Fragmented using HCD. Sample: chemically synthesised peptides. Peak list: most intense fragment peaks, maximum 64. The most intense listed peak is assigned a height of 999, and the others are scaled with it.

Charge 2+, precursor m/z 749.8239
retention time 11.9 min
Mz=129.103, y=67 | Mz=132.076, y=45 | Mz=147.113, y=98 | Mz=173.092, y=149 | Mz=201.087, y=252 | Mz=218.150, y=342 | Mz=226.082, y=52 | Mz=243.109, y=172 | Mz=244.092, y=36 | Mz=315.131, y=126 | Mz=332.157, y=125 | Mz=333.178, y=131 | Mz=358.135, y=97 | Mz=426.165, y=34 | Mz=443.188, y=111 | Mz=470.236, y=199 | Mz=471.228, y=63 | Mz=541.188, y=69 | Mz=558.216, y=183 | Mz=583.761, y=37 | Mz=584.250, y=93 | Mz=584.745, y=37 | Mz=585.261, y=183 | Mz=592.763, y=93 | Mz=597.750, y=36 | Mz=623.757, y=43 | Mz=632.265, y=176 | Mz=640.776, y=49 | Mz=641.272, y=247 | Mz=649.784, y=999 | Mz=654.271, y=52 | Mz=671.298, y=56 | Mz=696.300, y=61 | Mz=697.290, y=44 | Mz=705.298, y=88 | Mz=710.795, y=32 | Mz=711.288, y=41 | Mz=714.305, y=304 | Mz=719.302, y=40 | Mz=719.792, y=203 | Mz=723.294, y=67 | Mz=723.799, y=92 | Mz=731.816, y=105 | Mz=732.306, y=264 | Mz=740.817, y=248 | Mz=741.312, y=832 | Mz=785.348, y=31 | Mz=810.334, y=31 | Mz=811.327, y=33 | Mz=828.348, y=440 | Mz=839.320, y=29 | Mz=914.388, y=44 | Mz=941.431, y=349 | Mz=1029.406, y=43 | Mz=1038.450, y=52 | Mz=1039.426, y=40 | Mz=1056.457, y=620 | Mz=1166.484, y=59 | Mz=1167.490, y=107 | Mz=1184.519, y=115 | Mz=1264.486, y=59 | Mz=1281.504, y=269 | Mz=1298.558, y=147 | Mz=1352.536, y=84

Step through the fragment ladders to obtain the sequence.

Charge 2+ and m/z 749.8239 put the neutral mass of the precursor at 1497.633 Da.

From the C-terminus, the y series, with water plus one proton (19.018) as its origin:
y1 147.113: +128.095 = K
y2 218.150: +71.037 = A
y3 333.178: +115.028 = D
y4 470.236: +137.058 = H
y5 585.261: +115.025 = D
y6 714.305: +129.044 = E
y7 828.348: +114.043 = N
y8 941.431: +113.083 = L/I
y9 1056.457: +115.026 = D
y10 1184.519: +128.062 = Q
y11 1298.558: +114.039 = N
How far from the last y ion to MH+? 200.08 = possibly A + E (order not shown)

Starting from a proton (1.007), the b series reads from the N-terminus:
b2 201.087: +200.080 = possibly A + E (order not shown)
b3 315.131: +114.044 = N
b4 443.188: +128.057 = Q
b5 558.216: +115.028 = D
b6 671.298: +113.082 = L/I
b7 785.348: +114.050 = N
b8 914.388: +129.040 = E
b9 1029.406: +115.018 = D
b11 1281.504: +252.098 = possibly D + H (order not shown)
b12 1352.536: +71.032 = A
The whole peptide (MH+ - H2O) lies 128.09 above the last b ion, matching K

These steps get as far as [200.080 Da]NQDLNEDHDAK, leaving the gaps open. L is written for L/I.

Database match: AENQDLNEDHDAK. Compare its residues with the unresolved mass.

AE weighs 200.080, for the gap of 200.080.
The peptide's calculated mass is 1497.633 Da.

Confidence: secure, 99%
Labelled peaks: 129.103 [y(1)-H2O], 147.113 [y(1)], 173.092 [a(2)], 201.087 [b(2)], 218.150 [y(2)], 226.082 [internal-EN-H2O], 243.109 [internal-NQ], 244.092 [internal-EN], 315.131 [b(3)], 333.178 [y(3)], 358.135 [internal-NQD], 426.165 [b(4)-NH3], 443.188 [b(4)], 470.236 [y(4)], 541.188 [b(5)-NH3], 558.216 [b(5)], 583.761 [y(10)-H2O^2], 584.250 [y(10)-NH3^2], 585.261 [y(5)], 592.763 [y(10)^2], 640.776 [y(11)-H2O^2], 641.272 [y(11)-NH3^2], 649.784 [y(11)^2], 654.271 [b(6)-NH3], 671.298 [b(6)], 696.300 [y(6)-H2O], 705.298 [y(12)-H2O^2], 714.305 [y(6)], 740.817 [p-H2O^2], 741.312 [p-NH3^2], 785.348 [b(7)], 810.334 [y(7)-H2O], 811.327 [y(7)-NH3], 828.348 [y(7)], 914.388 [b(8)], 941.431 [y(8)], 1029.406 [b(9)], 1038.450 [y(9)-H2O], 1039.426 [y(9)-NH3], 1056.457 [y(9)], 1167.490 [y(10)-NH3], 1184.519 [y(10)], 1281.504 [b(11)], 1298.558 [y(11)], 1352.536 [b(12)]